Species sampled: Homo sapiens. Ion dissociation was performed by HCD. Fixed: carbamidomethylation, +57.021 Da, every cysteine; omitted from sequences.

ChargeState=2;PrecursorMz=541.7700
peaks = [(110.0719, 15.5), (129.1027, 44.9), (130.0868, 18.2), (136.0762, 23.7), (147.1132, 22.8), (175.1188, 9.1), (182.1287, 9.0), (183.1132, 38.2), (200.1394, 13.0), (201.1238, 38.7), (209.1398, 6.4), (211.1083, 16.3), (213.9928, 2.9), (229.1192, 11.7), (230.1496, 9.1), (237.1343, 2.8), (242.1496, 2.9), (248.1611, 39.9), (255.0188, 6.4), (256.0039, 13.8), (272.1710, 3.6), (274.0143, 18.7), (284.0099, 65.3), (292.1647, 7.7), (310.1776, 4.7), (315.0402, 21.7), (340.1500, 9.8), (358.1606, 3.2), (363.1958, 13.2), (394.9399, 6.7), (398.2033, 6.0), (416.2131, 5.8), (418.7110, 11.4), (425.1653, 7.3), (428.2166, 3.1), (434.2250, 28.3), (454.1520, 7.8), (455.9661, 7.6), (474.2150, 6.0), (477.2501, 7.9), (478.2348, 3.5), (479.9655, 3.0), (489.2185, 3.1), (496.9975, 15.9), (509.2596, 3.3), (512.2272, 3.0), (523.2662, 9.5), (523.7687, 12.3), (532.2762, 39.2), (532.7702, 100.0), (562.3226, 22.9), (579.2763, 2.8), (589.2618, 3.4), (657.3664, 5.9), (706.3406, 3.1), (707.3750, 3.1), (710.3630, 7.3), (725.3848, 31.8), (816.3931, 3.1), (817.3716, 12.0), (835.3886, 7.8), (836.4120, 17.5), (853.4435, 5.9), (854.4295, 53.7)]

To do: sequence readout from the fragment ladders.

The neutral mass is 1081.525 Da for the 2+ precursor at m/z 541.7700.

y ions: C-terminus first, starting mass water plus a proton (19.018):
y1 147.1132: +128.0954 = K
y2 248.1611: +101.0479 = T
y ion 434.2250: +186.0639 = a gap, perhaps W, or A + D, or E + G
y ion 562.3226: +128.0976 = K
y ion 725.3848: +163.0622 = Y
y ion 854.4295: +129.0447 = E
From the last y ion up to MH+: 228.10 = a gap, perhaps D + L/I, or E + V, or M + P, or N + N

b fragments, read from the N-terminus, starting with one proton (1.007):
b2 229.1192: +228.1119 = a gap, perhaps D + L/I, or E + V, or M + P
b3 358.1606: +129.0414 = E
b ion 706.3406: +348.1800 = an unread stretch
b ion 835.3886: +129.0480 = E
MH+ - H2O - last b ion: 229.13 = a gap, perhaps K + T

From b 706.3406, y 434.2250 and the neutral mass: 57.03 = G

What the steps support is <gap 228.1119>EYKGETK; they leave the rest open.

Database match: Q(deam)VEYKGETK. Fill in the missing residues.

- Q(deam)V: calculated 228.111, observed 228.1119
Total: 1081.529 Da calculated, 1081.525 Da from the precursor.

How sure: 0.90
Annotated peaks: parent-H2O²⁺ 532.7702; y7 854.4295; y1-H2O 129.1027; y2 248.1611; a2 201.1238; y6 725.3848; y4 434.2250; imm. Y 136.0762; y5 562.3226; y1 147.1132; y1-NH3 130.0868; y7-H2O 836.4120; b2-H2O 211.1083; y6²⁺ 363.1958; b7-H2O 817.3716; b2 229.1192; y7-H2O²⁺ 418.7110; b3-H2O 340.1500; y2-H2O 230.1496; y8²⁺ 477.2501; b7 835.3886; YK internal 292.1647; y4-H2O 416.2131; b3 358.1606; y6-H2O 707.3750; b6 706.3406